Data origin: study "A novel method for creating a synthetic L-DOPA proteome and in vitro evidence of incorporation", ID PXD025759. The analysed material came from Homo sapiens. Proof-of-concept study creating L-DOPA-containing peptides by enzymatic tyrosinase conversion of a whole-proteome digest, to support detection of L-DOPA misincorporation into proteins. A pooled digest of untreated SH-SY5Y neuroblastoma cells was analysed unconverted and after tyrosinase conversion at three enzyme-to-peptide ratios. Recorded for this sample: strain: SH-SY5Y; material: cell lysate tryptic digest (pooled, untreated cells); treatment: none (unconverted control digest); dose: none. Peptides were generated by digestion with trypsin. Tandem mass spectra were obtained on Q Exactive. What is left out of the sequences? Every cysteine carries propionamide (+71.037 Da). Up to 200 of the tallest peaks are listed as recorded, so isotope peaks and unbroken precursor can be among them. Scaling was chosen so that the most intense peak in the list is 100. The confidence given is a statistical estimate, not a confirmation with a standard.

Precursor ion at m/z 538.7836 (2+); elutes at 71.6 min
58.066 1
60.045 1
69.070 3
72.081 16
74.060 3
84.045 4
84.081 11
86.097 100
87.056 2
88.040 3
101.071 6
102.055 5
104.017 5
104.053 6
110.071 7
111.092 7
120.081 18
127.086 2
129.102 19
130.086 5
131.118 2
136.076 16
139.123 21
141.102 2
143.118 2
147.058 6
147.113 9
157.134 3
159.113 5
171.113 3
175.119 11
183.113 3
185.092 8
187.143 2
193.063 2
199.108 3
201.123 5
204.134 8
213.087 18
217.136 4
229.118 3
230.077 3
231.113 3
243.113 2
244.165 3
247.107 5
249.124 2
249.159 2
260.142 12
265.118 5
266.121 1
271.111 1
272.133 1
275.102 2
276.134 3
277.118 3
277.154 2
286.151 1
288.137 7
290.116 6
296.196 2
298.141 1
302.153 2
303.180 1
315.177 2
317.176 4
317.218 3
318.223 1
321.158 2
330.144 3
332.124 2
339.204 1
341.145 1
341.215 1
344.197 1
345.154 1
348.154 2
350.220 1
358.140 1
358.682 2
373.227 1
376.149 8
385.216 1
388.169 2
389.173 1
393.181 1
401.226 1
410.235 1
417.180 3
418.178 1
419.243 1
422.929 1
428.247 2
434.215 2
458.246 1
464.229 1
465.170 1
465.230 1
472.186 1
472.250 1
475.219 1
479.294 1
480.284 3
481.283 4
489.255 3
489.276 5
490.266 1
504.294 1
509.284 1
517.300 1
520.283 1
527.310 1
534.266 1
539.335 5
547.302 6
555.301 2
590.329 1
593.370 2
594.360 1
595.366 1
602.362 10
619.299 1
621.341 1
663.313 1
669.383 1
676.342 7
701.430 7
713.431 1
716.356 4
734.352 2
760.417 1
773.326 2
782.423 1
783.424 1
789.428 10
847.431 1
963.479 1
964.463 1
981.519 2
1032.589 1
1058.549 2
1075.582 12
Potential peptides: {"ICLEIMQR": 0.99}
Modified residues: only the fixed ones
Molecular formula: C45H81N13O13S2
Mass error: +0.8 ppm
Share of listed intensity explained: 31%
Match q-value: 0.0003
Taxon: Homo sapiens
Neutral mass: 1075.553 Da
Residues the ladder does not order: none
Matched peaks: 86.10 (imm. L/I); 260.14 (a2); 175.12 (y1); 789.43 (y6); 288.14 (b2); 676.34 (y5); 104.05 (imm. M); 101.07 (imm. Q); 547.30 (y4); 102.06 (imm. E); 84.05 (imm. E-H2O); 417.18 (int(CLE)); 434.22 (y3); 286.15 (y2-NH3); 303.18 (y2); 963.48 (y7); 401.23 (b3); 373.23 (a3)